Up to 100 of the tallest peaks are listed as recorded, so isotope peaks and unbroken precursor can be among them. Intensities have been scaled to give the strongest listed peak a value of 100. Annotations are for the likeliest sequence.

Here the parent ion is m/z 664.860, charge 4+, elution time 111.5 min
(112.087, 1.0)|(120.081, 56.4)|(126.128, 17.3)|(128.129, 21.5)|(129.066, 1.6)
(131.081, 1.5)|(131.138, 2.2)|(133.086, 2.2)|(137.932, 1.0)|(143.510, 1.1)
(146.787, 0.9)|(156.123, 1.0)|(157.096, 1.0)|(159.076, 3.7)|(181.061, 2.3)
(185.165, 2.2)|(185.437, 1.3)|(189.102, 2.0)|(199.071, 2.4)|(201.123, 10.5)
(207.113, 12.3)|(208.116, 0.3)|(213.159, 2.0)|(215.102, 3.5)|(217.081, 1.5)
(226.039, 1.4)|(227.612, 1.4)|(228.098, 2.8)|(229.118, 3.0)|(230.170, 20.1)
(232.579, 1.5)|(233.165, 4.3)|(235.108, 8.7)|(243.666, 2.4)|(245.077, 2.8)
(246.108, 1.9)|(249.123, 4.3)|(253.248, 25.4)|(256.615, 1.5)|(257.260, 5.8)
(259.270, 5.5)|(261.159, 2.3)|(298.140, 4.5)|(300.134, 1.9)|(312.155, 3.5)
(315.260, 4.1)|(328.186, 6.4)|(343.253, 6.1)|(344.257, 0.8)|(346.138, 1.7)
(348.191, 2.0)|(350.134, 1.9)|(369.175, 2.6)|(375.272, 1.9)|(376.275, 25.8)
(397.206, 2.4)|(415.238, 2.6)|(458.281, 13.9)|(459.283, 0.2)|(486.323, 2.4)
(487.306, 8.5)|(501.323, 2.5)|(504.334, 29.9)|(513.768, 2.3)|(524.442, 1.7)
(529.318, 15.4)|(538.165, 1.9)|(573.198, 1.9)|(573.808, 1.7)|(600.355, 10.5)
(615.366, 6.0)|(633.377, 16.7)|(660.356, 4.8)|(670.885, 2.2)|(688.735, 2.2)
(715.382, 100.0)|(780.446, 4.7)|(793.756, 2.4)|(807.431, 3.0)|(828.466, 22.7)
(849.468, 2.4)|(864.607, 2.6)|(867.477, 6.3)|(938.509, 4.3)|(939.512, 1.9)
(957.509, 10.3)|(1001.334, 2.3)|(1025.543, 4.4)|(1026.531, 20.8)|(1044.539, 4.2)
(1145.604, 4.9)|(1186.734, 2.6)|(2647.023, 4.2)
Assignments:
- y1, 376.275
- y2, 504.334
- y3, 633.377
- y4, 780.446
- y5, 867.477
- y6, 938.509
- y7, 1025.543
- b1, 343.253
- b2, 458.281
- b3, 529.318
- b4, 600.355
- b5, 715.382
- b6, 828.466
- b7, 957.509
- b8, 1044.539
- y2-H2O, 486.323
- y2-NH3, 487.306
- y3-H2O, 615.366
- y5-H2O, 849.468
- b8-H2O, 1026.531
- a1, 315.260
- a3, 501.323
- prec-H2O⁴⁺, 660.356
- int SA-CO, 131.081
- int SA, 159.076
- int LV-CO, 185.165
- int ES-H2O, 199.071
- int IS, 201.123
- int SF-CO, 207.113
- int LV, 213.159
- int VD, 215.102
- int ES, 217.081
- int SAS-H2O, 228.098
- int DL, 229.118
- int FL-CO, 233.165
- int SF, 235.108
- int SAS, 246.108
- int FL, 261.159
- int LVD, 328.186
- int SFL, 348.191
- immonium F, 120.081
- cleaved tag, 230.170
- reporter, 126.128
- reporter, 128.129
- reporter, 131.138
- int SF-CO M+1, 208.116
- b1 M+1, 344.257
- b2 M+1, 459.283
- y6 M+1, 939.512
Best candidate: [+229.1629]-IDAADLESFLVDISASFEQK[+229.1629] (confidence 99%)
PTMs: a TMT 6/10/11-plex tag on the N-terminus and a TMT 6/10/11-plex tag on K20 | Chemical formula: C114[13C]8H192N24[15N]2O39 | Explained intensity: 80% | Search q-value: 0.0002 | Protein's organism: Pisum sativum | Neutral mass: 2655.411 Da | Stretches of unproven order: F9-I13

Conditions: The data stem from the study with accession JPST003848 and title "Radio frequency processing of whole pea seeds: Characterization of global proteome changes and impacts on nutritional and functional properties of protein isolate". This sample is of Lathyrus oleraceus subsp. oleraceus origin. Sample conditions: material: seed protein isolate. Protein cleavage by trypsin. The instrument was Q Exactive.